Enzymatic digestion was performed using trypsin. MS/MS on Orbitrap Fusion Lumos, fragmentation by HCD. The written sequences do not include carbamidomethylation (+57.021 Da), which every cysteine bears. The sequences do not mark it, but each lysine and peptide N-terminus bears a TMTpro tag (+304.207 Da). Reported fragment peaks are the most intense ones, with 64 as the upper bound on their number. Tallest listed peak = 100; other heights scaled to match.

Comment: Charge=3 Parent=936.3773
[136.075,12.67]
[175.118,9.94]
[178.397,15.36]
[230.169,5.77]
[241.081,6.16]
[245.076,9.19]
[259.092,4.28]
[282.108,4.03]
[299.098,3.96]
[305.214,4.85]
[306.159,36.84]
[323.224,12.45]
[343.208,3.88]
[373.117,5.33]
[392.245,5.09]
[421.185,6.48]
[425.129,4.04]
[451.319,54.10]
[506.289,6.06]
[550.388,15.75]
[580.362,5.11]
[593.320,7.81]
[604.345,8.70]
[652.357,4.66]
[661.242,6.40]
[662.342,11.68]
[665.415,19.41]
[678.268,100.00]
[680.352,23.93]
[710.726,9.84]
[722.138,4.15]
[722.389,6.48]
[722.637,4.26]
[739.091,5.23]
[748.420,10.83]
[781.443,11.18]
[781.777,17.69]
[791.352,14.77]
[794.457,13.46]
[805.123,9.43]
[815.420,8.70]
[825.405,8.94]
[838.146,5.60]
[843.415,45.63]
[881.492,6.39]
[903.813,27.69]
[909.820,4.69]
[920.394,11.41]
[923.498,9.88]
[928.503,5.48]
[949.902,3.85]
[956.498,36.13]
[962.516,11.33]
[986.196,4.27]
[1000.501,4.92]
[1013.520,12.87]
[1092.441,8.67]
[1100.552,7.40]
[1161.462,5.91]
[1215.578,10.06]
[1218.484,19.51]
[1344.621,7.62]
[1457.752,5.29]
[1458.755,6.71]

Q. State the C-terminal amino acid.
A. It is arginine (R).

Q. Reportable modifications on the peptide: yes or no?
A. Yes (oxidation on M11 and phosphorylation on S13).

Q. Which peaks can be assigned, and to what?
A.
- 175.118: y1 +R
- 306.159: y2 +M
- 421.185: y3 +D
- 678.268: y5 +PC
- 791.352: y6 +L
- 920.394: y7 +E
- 1092.441: y9 +GD
- 392.245: b1 +S
- 506.289: b2 +N
- 593.320: b3 +S
- 680.352: b4 +S
- 843.415: b5 +Y
- 956.498: b6 +L
- 1013.520: b7 +G
- 1100.552: b8 +S
- 1215.578: b9 +D
- 1344.621: b10 +E
- 282.108: y4-H2O++
- 661.242: y5-NH3
- 1161.462: y10-H3PO4
- 1218.484: y11-H3PO4
- 662.342: b4-H2O
- 825.405: b5-H2O
- 652.357: a4
- 815.420: a5
- 928.503: a6
- 245.076: internal DE
- 373.117: internal PCD
- 136.075: imm. Y
- 305.214: cleaved tag

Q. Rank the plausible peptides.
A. SNSSYLGSDEM(+15.99)GS(+79.97)GDELPCDMR
P(correct): 0.99

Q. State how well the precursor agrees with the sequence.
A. +0.2 ppm, based on a calculated m/z of 936.3771.

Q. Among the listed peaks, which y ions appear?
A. y1, y2, y3, y5, y6, y7 and y9.

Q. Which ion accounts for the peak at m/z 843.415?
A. The peak at m/z 843.415 is b5: the first 5 residues (SNSSY), charge 1+.

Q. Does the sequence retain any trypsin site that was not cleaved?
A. No site was missed.